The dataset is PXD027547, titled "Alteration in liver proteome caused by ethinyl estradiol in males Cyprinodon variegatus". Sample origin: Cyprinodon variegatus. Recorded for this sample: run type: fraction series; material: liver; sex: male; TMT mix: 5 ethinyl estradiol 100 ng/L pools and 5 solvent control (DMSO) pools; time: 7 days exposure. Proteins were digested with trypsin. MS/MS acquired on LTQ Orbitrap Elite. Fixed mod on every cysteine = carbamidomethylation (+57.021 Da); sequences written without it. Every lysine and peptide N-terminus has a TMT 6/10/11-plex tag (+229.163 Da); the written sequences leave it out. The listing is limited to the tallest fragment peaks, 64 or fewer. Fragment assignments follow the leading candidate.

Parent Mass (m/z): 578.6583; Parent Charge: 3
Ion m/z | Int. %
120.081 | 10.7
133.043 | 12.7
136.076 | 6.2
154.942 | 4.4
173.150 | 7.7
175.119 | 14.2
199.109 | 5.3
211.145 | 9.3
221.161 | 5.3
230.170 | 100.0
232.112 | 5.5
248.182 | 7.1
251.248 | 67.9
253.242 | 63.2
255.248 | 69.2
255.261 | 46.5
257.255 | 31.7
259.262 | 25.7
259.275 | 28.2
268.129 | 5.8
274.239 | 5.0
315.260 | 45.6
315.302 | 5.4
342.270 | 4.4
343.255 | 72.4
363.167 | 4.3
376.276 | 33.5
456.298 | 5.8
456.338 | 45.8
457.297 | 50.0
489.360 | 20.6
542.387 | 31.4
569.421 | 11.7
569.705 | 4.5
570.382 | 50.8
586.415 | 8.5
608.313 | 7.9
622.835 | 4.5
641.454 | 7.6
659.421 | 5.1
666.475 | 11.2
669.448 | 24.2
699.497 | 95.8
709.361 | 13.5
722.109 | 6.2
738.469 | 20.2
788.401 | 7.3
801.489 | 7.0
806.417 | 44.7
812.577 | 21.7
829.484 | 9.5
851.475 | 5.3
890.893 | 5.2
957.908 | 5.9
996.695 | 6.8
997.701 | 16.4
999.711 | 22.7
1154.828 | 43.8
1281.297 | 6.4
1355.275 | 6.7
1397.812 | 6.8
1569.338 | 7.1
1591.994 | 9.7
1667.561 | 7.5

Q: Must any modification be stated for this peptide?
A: No, none.

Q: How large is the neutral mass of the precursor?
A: From (m/z − 1.00728) × 3 we get 1732.953 Da.

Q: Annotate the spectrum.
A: [(175.119, "y1"), (608.313, "y5"), (709.361, "y6"), (806.417, "y7"), (343.255, "b1"), (457.297, "b2"), (570.382, "b3"), (669.448, "b4"), (829.484, "b5"), (788.401, "y7-H2O"), (315.260, "a1"), (542.387, "a3"), (641.454, "a4"), (801.489, "a5"), (363.167, "SFQ internal"), (120.081, "Imm-F"), (133.043, "Imm-C(cam)"), (230.170, "tag ion")]

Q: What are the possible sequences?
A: LNIVCVPTSFQAR
ID confidence: very strong
Alternatives: none in contention

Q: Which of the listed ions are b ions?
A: b1, b2, b3, b4 and b5.

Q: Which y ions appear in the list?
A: y1, y5, y6 and y7.